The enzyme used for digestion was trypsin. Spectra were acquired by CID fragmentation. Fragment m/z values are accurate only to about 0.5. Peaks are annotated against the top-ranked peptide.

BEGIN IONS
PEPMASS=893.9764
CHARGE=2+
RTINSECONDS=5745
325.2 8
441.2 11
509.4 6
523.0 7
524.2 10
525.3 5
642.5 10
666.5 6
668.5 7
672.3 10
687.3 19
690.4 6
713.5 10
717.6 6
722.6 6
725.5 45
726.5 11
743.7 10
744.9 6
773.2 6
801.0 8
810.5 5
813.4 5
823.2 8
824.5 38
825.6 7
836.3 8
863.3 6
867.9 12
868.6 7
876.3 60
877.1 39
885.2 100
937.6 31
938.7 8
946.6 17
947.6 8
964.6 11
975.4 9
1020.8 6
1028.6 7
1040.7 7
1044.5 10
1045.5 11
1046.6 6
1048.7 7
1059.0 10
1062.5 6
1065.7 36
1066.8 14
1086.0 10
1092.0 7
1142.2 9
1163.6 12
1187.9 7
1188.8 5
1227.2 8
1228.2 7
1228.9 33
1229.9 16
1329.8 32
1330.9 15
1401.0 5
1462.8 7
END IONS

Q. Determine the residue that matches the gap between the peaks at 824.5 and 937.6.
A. The residue matching the gap of 113.1 is leucine or isoleucine (L/I), residue mass 113.1.

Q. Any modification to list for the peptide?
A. Yes, it has a heavy SILAC label on K17.

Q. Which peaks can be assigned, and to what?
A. [(325.2, "y3 +VAK[Label:13C(6)15N(2)]"), (509.4, "y5 +AI"), (725.5, "y7 +SE"), (824.5, "y8 +V"), (937.6, "y9 +L"), (1065.7, "y10 +Q"), (1228.9, "y11 +Y"), (1329.8, "y12 +T"), (1062.5, "b10"), (1462.8, "b14"), (1048.7, "y10-NH3"), (441.2, "b5-NH3"), (946.6, "b9-NH3"), (1044.5, "b10-H2O"), (1045.5, "b10-NH3"), (885.2, "p-H2O²⁺"), (726.5, "y7 isotope"), (825.6, "y8 isotope"), (938.7, "y9 isotope"), (947.6, "b9-NH3 isotope"), (1046.6, "b10-NH3 isotope"), (1066.8, "y10 isotope"), (1229.9, "y11 isotope"), (1330.9, "y12 isotope")]

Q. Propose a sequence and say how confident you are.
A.
1. QGSNATYQLVSEAIVAK[Label:13C(6)15N(2)] (0.99)

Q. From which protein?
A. Zinc-type alcohol dehydrogenase-like protein SAV2186 (SAV2186, P63475), residues 94 to 110.

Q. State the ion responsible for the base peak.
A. It is p-H2O²⁺ at m/z 885.2: the whole peptide after loss of water.

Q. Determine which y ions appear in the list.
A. y3, y5, y7, y8, y9, y10, y11 and y12.

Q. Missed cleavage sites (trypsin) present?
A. None present.